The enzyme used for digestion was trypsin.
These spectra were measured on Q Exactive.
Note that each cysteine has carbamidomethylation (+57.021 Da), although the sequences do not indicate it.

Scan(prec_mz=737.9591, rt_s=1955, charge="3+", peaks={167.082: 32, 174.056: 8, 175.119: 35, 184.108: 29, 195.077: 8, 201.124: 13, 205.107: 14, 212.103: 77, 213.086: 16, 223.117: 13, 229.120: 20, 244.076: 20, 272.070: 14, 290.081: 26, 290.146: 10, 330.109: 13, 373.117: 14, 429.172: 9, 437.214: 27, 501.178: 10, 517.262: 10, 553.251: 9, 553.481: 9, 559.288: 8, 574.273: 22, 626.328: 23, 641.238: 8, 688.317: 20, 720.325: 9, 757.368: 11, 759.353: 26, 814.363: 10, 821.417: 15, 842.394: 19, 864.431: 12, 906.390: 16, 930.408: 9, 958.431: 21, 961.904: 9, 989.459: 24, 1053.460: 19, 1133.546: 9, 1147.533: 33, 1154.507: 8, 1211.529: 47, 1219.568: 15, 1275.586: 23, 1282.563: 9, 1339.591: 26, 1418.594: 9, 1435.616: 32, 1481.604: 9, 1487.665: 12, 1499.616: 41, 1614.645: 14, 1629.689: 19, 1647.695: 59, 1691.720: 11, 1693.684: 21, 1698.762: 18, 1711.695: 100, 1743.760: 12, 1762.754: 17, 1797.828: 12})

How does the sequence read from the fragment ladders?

The precursor appears at m/z 737.9591 with charge 3+; its neutral mass is 2210.855 Da.

y series, C-terminal residue first, counted from water plus a proton (19.018):
y1 175.119: +156.101 = R
y2 290.146: +115.027 = D
y3 437.214: +147.068 = F
y4 574.273: +137.059 = H
y5 688.317: +114.044 = N
y6 759.353: +71.036 = A
y7 906.390: +147.037 = M(+15.99)
y8 1053.460: +147.070 = F
y9 1154.507: +101.047 = T
y10 1211.529: +57.022 = G
y11 1282.563: +71.034 = A
y12 1339.591: +57.028 = G
y13 1499.616: +160.025 = C(+57.02)
y14 1614.645: +115.029 = D
y15 1711.695: +97.050 = P
Mass difference, last y ion to MH+: 500.17 = a gap, left open

Beginning at a proton (1.007), read the b ions from the N-terminus:
b2 290.081: +289.074 = a gap (could be C(+57.02) + E, in either order)
b4 501.178: +211.097 = a gap (could be N + P, in either order)

Putting the steps together: (289.074 Da)(211.097 Da)PDCGAGTFM(ox)ANHFDR. This is not a full sequence.

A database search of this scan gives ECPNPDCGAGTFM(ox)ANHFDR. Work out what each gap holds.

The gap of 289.074 is EC(cam), calculated 289.073.
The gap of 211.097 is PN, calculated 211.096.
Peptide mass: 2210.857 Da (calculated).

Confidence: 99%
Peak annotations: 175.119 = y1, 290.146 = y2, 437.214 = y3, 574.273 = y4, 688.317 = y5, 759.353 = y6, 906.390 = y7, 1053.460 = y8, 1154.507 = y9, 1211.529 = y10, 1282.563 = y11, 1339.591 = y12, 1499.616 = y13, 1614.645 = y14, 1711.695 = y15, 961.904 = y17(2+), 290.081 = b2, 501.178 = b4, 842.394 = y7-CH4SO, 989.459 = y8-CH4SO, 1147.533 = y10-CH4SO, 1275.586 = y12-CH4SO, 1435.616 = y13-CH4SO, 1481.604 = y13-H2O, 1647.695 = y15-CH4SO, 1693.684 = y15-H2O, 272.070 = b2-H2O, 373.117 = internal-PDC, 641.238 = internal-PNPDCG